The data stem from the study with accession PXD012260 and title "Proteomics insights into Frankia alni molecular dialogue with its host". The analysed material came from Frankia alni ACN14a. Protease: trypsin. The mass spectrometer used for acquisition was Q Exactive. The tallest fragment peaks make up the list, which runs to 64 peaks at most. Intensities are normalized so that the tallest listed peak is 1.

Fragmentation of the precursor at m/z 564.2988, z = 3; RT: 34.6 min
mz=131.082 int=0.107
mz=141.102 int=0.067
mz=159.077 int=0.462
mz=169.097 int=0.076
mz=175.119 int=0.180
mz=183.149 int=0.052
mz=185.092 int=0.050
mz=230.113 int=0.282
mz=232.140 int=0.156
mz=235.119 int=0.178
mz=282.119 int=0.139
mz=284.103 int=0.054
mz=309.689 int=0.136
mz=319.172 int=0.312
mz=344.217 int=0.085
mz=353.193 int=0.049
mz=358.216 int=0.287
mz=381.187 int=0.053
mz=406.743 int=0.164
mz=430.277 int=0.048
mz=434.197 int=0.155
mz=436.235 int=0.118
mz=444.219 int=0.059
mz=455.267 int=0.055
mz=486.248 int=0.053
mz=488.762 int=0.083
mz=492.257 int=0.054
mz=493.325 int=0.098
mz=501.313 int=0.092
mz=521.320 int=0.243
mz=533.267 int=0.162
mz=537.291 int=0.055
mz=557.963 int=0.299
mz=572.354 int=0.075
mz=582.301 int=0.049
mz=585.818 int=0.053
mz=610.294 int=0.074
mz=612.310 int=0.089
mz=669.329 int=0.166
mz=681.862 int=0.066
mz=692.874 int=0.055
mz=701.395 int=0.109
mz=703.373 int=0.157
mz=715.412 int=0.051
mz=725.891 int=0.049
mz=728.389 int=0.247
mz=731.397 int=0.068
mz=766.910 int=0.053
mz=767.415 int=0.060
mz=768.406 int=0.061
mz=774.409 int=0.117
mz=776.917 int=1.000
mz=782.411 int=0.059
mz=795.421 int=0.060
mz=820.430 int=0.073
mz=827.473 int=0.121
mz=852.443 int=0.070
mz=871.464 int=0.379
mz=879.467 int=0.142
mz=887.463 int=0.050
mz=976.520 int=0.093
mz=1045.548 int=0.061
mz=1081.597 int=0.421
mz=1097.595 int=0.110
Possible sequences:
- TGAVSGHPLPAGLVDGSR - 0.99
Calculated monoisotopic mass: 1689.8798 Da
Error: -3.1 ppm
Cleavages seen: 13 of 17
Organism: Frankia alni
Measured neutral mass: 1689.875 Da
Peak annotations: 175.12 y1, 319.17 y3, 434.20 y4, 533.27 y5, 703.37 y7, 774.41 y8, 871.46 y9, 436.24 y9++, 1081.60 y11, 681.86 y14++, 731.40 y15++, 766.91 y16++, 795.42 y17++, 159.08 b2, 230.11 b3, 610.29 b7, 820.43 b9, 1045.55 b12, 131.08 a2, 582.30 a7, 282.12 SGH internal, 381.19 VSGH internal, 767.42 y16++ isotope
Likely co-fragmented peptide: ARPPVPPPPIGPAPDGR/3 at m/z 564.32, with 232.14 y2, 444.22 y4, 521.32 b5, 612.31 y6, 669.33 y7, 782.41 y8, 879.47 y9, 976.52 y10